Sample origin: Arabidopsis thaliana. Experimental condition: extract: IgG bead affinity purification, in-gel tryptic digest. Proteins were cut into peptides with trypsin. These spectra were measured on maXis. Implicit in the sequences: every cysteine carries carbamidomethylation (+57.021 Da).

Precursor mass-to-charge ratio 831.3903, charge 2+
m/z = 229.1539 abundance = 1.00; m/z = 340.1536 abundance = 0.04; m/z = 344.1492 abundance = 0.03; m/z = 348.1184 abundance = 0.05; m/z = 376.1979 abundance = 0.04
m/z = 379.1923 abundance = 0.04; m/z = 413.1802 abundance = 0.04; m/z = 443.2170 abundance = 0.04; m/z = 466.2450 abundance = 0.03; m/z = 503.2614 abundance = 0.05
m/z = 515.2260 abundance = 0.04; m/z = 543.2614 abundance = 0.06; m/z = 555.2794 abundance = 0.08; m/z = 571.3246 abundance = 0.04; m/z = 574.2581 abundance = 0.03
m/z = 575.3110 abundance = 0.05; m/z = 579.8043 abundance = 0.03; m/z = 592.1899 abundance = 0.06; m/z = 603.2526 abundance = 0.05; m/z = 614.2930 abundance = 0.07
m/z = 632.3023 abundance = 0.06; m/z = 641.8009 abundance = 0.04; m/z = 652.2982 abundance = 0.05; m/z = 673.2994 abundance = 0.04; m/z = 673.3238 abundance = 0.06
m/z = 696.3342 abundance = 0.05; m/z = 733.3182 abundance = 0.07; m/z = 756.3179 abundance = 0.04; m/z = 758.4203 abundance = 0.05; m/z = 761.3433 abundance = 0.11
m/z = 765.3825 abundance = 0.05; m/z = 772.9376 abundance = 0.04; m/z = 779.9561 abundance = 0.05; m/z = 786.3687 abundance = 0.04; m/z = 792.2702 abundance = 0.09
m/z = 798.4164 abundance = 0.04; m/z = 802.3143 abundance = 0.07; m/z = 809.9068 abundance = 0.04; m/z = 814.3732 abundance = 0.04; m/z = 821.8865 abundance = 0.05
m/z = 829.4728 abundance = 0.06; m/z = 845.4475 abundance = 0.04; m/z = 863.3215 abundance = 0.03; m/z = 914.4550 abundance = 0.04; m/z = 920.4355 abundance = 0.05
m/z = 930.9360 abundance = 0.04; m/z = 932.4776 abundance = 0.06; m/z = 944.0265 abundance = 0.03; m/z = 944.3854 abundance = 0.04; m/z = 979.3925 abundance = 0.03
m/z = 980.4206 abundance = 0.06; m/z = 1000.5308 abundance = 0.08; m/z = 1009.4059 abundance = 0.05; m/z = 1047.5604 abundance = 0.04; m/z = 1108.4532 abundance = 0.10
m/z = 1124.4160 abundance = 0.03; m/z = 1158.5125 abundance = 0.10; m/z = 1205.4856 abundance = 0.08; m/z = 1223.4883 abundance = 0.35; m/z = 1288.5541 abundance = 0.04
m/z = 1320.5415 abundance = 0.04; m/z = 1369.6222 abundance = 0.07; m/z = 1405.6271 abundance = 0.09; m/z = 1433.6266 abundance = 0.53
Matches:
* VGGFAAEEAM[Oxidation]EDPIPI (confidence 90%)
Modified residues: oxidation on M10; Monoisotopic mass: 1660.7654 Da; Intensity explained: 51%; Bonds covered: 7 of 15; Peptide ends: one end was not made by the enzyme
Interpreted peaks:
ion	m/z
y2	229.1539
b6	503.2614
b7-18	614.2930
b7	632.3023
b8	761.3433
b9-18	814.3732
b11	1108.4532
b12-18	1205.4856
b12	1223.4883
b13	1320.5415
b14-64	1369.6222
a14	1405.6271
b14	1433.6266